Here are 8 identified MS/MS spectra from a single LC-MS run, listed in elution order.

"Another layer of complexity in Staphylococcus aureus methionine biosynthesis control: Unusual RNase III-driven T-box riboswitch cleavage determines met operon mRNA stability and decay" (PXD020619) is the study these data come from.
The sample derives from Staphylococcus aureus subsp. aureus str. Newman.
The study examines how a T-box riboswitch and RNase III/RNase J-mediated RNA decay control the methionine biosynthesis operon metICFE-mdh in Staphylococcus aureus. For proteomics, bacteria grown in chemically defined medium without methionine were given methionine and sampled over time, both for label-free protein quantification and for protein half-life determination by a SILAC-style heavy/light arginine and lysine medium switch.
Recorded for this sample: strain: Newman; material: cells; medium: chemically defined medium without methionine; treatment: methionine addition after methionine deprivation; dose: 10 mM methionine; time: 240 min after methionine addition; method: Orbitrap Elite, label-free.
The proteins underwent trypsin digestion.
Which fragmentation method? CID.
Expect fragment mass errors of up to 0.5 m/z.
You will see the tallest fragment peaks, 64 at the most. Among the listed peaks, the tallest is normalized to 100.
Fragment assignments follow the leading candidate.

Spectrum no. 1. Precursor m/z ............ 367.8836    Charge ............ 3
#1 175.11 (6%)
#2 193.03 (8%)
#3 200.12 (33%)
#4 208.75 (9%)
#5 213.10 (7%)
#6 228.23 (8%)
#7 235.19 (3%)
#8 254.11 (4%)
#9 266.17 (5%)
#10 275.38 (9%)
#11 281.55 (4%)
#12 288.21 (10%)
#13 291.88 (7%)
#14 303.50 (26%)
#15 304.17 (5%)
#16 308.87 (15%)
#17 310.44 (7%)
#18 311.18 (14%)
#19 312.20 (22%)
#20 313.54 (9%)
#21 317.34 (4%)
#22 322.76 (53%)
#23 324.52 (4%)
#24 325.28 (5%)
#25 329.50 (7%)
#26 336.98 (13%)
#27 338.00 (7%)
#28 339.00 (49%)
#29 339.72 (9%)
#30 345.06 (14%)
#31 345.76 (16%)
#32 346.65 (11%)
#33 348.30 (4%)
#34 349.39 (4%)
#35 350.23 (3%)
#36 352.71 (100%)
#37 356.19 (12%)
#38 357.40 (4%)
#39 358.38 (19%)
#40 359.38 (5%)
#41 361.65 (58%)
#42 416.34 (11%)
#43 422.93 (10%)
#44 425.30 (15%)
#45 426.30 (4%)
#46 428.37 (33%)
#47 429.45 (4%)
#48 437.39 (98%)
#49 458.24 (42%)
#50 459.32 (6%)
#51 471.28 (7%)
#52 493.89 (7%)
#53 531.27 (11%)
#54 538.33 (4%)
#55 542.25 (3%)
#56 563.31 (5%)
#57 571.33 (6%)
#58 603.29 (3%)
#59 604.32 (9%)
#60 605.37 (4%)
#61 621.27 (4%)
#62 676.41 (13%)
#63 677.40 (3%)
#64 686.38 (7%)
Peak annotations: y5 2+ = 322.76 | b4 = 458.24 | y3 = 416.34 | y4 = 531.27 | y2 = 288.21 | y3 2+ = 208.75 | b6 = 686.38 | y1 = 175.11 | b4 isotope = 459.32 | b5 = 571.33
Sequence: RSVDLDKIR
Reliability: 0.99
Alternative assignments: nothing close
Explained intensity: 18%
Bonds covered: 5 of 8
Protein: Uncharacterized protein (NWMN_0946, A0A0H3KC30)
Observed mass: 1100.629 Da
Residues whose order the peaks leave open: R1-D4

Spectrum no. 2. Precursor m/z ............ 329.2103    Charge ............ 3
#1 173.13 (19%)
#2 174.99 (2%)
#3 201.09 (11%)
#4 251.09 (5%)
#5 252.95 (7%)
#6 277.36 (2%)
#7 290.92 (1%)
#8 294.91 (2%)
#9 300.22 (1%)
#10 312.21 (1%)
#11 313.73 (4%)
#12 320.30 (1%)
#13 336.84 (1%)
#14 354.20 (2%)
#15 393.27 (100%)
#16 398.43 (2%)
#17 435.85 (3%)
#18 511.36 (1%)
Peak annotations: y7 2+ = 393.27 | a2 = 173.13 | b2 = 201.09
Sequence: SIIQAGIKR
Reliability: 0.90
Alternative assignments: nothing close
Explained intensity: 78%
Bonds covered: 1 of 8
Protein: ComE operon protein 2 (comEB, A0A0H3K8F5)
Observed mass: 984.609 Da
Residues whose order the peaks leave open: S1-I2, I3-R9

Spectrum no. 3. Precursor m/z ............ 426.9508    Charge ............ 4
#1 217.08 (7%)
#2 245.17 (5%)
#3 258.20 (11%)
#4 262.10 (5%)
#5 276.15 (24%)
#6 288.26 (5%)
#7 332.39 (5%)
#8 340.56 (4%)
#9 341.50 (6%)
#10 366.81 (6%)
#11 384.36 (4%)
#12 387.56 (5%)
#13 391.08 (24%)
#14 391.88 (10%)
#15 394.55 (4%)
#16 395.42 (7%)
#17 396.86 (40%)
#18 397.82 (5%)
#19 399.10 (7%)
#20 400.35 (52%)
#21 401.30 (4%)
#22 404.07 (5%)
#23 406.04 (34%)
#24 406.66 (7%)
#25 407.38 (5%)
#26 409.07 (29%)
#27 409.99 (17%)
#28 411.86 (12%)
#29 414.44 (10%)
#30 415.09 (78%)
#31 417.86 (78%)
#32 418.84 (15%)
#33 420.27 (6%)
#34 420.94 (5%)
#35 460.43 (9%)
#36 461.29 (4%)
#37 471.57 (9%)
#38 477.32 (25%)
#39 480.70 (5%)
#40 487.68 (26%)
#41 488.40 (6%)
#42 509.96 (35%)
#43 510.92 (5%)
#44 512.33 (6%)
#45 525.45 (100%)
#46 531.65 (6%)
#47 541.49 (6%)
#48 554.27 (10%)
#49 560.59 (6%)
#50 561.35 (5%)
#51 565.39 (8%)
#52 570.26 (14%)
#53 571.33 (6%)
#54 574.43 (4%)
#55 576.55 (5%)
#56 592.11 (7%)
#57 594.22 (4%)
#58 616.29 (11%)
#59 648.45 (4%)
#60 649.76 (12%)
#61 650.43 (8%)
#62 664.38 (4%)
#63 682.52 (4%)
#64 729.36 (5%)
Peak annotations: y12 3+ = 525.45 | y11 3+ = 487.68 | b11 3+ = 477.32 | y3 = 391.08 | y2 = 276.15 | y2-H2O = 258.20 | b5 = 616.29 | y4 = 554.27 | y6-H2O 2+ = 414.44 | a2 = 217.08 | b2 = 245.17
Sequence: MLKQDEDYKYDEK
Reliability: 0.95
Alternative assignments: nothing close
Explained intensity: 28%
Bonds covered: 6 of 12
Protein: Protein translocase subunit SecA 1 (secA1, A6QF62)
Observed mass: 1703.774 Da
Residues whose order the peaks leave open: K3-D5, E6-K9, E12-K13

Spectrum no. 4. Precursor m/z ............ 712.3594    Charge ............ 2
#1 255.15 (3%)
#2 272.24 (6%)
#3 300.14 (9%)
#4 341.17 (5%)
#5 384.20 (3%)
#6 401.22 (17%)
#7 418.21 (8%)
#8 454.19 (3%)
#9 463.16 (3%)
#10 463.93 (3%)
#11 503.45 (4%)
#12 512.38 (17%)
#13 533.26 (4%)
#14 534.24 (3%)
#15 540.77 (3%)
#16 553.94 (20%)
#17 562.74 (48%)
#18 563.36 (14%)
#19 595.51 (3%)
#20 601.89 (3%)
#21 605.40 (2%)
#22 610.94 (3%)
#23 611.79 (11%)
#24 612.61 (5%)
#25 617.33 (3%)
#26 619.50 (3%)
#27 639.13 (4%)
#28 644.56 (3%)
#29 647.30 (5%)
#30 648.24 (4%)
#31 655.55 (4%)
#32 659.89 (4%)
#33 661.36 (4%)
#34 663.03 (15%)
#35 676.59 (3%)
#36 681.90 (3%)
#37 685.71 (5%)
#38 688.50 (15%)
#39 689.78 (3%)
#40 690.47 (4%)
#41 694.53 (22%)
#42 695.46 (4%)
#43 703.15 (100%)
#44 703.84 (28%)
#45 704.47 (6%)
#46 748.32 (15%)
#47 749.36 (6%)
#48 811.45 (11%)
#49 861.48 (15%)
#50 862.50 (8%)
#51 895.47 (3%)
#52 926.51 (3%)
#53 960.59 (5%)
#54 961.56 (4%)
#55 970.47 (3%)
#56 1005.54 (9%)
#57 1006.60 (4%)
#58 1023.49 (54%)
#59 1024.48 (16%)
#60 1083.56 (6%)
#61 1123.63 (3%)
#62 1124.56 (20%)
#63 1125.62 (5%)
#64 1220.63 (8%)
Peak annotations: p-H2O 2+ = 703.15 | y9 = 1023.49 | y10 2+ = 562.74 | y10-H2O 2+ = 553.94 | y10 = 1124.56 | b3 = 401.22 | y9 2+ = 512.38 | y9 isotope = 1024.48 | y7 = 811.45 | y9-H2O = 1005.54 | b2 = 300.14 | a2 = 272.24 | b9 = 1083.56 | y10 isotope = 1125.62 | y3 = 341.17 | y9-H2O isotope = 1006.60 | y8 = 926.51 | y4 = 454.19 | y8 2+ = 463.93 | y5 = 617.33 | b8 = 970.47 | y11 2+ = 619.50
Sequence: WLTPDGHYIHGK
Reliability: 0.99
Alternative assignments: nothing close
Explained intensity: 57%
Bonds covered: 8 of 11
Protein: Probable CtpA-like serine protease (SAV1420, Q99U67)
Observed mass: 1422.704 Da
Residues whose order the peaks leave open: G6-H7, H10-K12

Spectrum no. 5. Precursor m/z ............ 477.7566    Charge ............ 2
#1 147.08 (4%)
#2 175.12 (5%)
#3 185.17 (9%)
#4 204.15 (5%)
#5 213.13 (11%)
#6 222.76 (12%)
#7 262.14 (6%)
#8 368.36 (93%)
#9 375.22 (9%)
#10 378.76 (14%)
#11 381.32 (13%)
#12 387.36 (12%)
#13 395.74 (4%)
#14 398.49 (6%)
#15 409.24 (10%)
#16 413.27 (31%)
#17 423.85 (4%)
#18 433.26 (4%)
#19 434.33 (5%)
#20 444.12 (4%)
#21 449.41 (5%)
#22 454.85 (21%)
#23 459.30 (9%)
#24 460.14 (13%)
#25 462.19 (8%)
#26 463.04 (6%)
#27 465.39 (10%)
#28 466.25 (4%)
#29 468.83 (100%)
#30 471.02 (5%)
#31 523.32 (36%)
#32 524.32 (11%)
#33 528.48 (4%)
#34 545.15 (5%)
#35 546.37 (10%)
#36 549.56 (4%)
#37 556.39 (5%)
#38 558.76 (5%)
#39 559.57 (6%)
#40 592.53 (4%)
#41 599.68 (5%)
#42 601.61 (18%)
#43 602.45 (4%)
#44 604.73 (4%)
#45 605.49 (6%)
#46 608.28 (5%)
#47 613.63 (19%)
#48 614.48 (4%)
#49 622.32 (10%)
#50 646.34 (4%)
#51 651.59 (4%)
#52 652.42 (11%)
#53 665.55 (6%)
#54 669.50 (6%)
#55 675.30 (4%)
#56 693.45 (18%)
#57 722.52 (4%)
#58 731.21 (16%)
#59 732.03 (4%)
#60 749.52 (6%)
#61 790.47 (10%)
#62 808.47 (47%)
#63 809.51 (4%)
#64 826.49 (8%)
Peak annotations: p-H2O 2+ = 468.83 | b6 = 808.47 | y6 2+ = 413.27 | b5 = 693.45 | b3-H2O = 381.32 | y5-NH3 = 652.42 | b6-H2O = 790.47 | b4 = 546.37 | y3 = 409.24 | y2 = 262.14 | y5 = 669.50 | y4 = 556.39 | b4-H2O = 528.48 | b6 isotope = 809.51 | y1 = 147.08
Sequence: ERLFFDK
Reliability: 0.99
Alternative assignments: nothing close
Explained intensity: 37%
Bonds covered: 6 of 6
Protein: Uncharacterized protein (NWMN_0641, A0A0H3KEX5)
Observed mass: 953.499 Da
Residues whose order the peaks leave open: none

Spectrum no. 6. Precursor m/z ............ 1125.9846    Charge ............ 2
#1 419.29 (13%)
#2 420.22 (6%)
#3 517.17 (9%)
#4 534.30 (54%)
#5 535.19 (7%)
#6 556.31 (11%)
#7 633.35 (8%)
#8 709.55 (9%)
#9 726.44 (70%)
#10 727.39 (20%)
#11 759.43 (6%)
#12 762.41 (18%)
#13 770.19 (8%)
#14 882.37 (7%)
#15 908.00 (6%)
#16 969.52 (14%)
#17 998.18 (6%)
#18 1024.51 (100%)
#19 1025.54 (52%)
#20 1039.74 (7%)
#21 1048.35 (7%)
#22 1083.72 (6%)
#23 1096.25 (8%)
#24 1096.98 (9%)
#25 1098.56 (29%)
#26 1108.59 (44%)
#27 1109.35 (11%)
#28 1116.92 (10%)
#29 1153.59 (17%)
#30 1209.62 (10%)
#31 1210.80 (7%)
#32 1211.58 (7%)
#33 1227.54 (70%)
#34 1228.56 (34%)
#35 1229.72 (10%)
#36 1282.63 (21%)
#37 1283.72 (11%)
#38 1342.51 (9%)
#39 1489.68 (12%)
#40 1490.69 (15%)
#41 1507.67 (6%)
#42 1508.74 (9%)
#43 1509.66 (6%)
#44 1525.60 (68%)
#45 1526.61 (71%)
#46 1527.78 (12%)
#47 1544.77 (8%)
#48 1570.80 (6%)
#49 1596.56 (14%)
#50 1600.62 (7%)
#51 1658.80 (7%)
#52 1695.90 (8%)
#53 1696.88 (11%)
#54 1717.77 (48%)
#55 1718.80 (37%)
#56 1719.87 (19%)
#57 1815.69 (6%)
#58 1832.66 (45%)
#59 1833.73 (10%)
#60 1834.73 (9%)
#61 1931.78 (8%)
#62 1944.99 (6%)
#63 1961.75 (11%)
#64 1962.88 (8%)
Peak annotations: b8 = 1024.51 | b12 isotope = 1526.61 | y6 = 726.44 | y10 = 1227.54 | b12 = 1525.60 | b4 = 534.30 | b8 isotope = 1025.54 | y14 = 1717.77 | y15 or b15 = 1832.66 | y14 isotope = 1718.80 | y10 isotope = 1228.56 | y9 = 1098.56 | b10 = 1282.63 | y6 isotope = 727.39 | b6 = 762.41 | b9 = 1153.59 | y8 = 969.52 | y3 or b3 = 419.29 | y12 = 1489.68 | b10 isotope = 1283.72 | b16 = 1961.75 | y4 = 556.31 | p-H2O 2+ = 1116.92 | y10-H2O = 1209.62 | y11 = 1342.51 | b4-NH3 = 517.17 | b12-NH3 = 1508.74 | b5 = 633.35 | b14 = 1695.90 | b16 isotope = 1962.88 | y10-H2O isotope = 1210.80 | b4 isotope = 535.19 | y13-H2O = 1600.62 | b12-H2O = 1507.67 | b16-NH3 = 1944.99 | b12-NH3 isotope = 1509.66
Sequence: RFDDVEFDEEQDAVHEDR
Reliability: 0.99
Alternative assignments: nothing close
Explained intensity: 77%
Bonds covered: 10 of 17
Protein: 3-hydroxy-3-methylglutaryl coenzyme A synthase (mvaS, A0A0H3KAI2)
Observed mass: 2249.955 Da
Residues whose order the peaks leave open: R1-D4, Q11-D12, A13-V14, H15-E16, D17-R18

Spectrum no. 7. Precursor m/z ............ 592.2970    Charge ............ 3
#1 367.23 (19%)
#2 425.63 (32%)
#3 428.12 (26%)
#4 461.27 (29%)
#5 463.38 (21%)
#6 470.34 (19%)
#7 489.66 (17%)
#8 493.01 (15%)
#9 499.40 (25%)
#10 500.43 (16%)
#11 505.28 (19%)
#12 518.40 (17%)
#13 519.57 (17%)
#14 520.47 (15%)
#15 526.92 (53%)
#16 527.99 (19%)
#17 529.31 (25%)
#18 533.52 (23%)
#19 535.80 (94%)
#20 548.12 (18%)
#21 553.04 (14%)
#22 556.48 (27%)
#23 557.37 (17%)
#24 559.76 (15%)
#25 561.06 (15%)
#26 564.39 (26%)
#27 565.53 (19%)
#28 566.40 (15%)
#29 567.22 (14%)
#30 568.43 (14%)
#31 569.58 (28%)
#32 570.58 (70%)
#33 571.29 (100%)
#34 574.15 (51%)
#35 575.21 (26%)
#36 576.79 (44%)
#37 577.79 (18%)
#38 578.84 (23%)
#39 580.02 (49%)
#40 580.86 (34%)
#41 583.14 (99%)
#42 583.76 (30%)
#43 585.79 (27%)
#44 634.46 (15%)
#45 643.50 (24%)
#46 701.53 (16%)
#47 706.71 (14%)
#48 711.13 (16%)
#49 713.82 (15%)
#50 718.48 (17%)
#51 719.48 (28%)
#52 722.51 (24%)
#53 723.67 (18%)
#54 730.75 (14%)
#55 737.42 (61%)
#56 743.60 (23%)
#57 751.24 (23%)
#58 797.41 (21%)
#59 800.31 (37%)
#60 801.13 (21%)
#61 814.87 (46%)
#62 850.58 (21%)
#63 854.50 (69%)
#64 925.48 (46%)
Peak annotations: b11 2+ = 571.29 | y7 = 854.50 | b7 = 737.42 | b15 2+ = 814.87 | y8 = 925.48 | b8 2+ = 425.63 | b9 2+ = 461.27 | b8 = 850.58 | y8 2+ = 463.38 | y6 = 797.41 | y4 = 505.28 | b13 2+ = 701.53 | y5 = 634.46
Sequence: HLTDVNGIAGYEMQVK
Reliability: 0.99
Alternative assignments: nothing close
Explained intensity: 27%
Bonds covered: 8 of 15
Protein: Glutamyl-aminopeptidase (NWMN_2354, A0A0H3KEZ7)
Observed mass: 1773.869 Da
Residues whose order the peaks leave open: H1-G7, Q14-V15

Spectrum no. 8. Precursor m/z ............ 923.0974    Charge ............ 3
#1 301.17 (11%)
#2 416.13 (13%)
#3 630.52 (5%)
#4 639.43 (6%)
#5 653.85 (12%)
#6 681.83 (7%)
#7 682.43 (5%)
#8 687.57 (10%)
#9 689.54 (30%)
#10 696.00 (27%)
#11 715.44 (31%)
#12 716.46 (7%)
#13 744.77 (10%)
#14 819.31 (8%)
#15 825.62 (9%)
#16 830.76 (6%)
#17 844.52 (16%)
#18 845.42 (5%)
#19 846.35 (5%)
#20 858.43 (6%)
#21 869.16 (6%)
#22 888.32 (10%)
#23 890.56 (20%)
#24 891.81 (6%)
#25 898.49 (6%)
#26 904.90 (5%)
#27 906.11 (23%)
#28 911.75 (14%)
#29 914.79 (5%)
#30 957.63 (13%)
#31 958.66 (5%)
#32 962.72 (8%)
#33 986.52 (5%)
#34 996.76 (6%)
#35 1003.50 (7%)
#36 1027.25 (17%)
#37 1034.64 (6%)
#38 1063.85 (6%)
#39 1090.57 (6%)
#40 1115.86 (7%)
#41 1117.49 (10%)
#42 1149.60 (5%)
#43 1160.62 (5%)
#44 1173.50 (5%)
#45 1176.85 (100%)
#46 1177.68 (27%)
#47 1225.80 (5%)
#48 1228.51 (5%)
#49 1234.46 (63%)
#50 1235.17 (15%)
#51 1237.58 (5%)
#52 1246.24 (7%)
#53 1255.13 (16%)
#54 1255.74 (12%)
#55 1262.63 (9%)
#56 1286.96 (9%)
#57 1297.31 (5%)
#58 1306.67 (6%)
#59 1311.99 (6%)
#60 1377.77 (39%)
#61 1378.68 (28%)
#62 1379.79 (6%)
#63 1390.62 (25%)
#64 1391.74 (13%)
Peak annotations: y20 2+ = 1176.85 | y21 2+ = 1234.46 | y12 = 1377.77 | y7 = 715.44 | y12 2+ = 689.54 | y12 isotope = 1378.68 | b11 2+ = 696.00 | b11 = 1390.62 | b14 2+ = 906.11 | b16 2+ = 1027.25 | y8 = 844.52 | b11 isotope = 1391.74 | y9 = 957.63 | b3 = 416.13 | b2 = 301.17 | b12 2+ = 744.77 | y10 = 1117.49 | y11-H2O = 1262.63 | b15 2+ = 962.72 | y7 isotope = 716.46 | y15 2+ = 891.81 | b10 2+ = 639.43 | y18 2+ = 1063.85 | y9 isotope = 958.66 | b8 = 986.52 | b22 2+ = 1297.31 | y8 isotope = 845.42
Sequence: YHDPETNEKYIPYC[Carbamidomethyl]IEPSLGADR
Reliability: 0.99
Alternative assignments: nothing close
Explained intensity: 64%
Bonds covered: 12 of 22
Protein: Glycine--tRNA ligase (glyQS, A6QHA8)
Observed mass: 2766.270 Da
Residues whose order the peaks leave open: Y1-H2, P4-E5, T6-E8, K9-Y10, P17-D22